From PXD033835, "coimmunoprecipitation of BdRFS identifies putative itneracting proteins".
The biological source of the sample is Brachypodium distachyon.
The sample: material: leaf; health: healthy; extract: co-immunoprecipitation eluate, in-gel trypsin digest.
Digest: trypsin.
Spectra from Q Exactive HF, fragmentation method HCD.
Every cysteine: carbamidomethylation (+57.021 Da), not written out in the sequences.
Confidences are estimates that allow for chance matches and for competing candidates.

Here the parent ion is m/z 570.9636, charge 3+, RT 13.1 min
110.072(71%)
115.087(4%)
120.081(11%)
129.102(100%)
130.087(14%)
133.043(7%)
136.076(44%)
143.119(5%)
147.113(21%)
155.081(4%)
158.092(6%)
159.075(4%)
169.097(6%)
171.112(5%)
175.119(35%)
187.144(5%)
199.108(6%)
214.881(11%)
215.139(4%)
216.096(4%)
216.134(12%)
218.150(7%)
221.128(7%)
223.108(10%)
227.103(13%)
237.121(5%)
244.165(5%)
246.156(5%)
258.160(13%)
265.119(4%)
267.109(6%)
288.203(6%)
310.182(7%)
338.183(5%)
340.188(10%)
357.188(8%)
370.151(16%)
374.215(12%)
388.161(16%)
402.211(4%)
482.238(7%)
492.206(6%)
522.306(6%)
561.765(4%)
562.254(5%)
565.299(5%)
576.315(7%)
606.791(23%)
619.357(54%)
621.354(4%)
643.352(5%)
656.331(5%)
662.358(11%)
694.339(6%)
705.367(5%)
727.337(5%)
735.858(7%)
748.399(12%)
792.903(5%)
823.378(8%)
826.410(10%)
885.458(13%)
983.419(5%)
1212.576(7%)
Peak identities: y1 +R (175.119); y2 +Y (338.183); y4 +AI (522.306); y5 +P (619.357); y5++ (310.182); y6 +E (748.399); y7 +H (885.458); y11++ (662.358); b3 +SYH (388.161); b6 +PEI (727.337); b7 +V (826.410); b8++ +H (482.238); y1-NH3 (158.092); b3-H2O (370.151); a2 (223.108); int. PA (169.097); int. PE-CO (199.108); int. PE (227.103); int. HE (267.109); int. PEI (340.188); int. PEIVH (576.315); immonium H (110.072); immonium Y (136.076)
Candidate: SYHPEIVHEPAIYR (good, 90%)
PTMs: none; Molecular formula: C79H115N21O22; Explained intensity: 49%; Cleavages seen: 8 of 13; Protein's organism: Brachypodium distachyon; Measured neutral mass: 1709.869 Da; Stretches of unproven order: S1-H3, P4-I6, A11-I12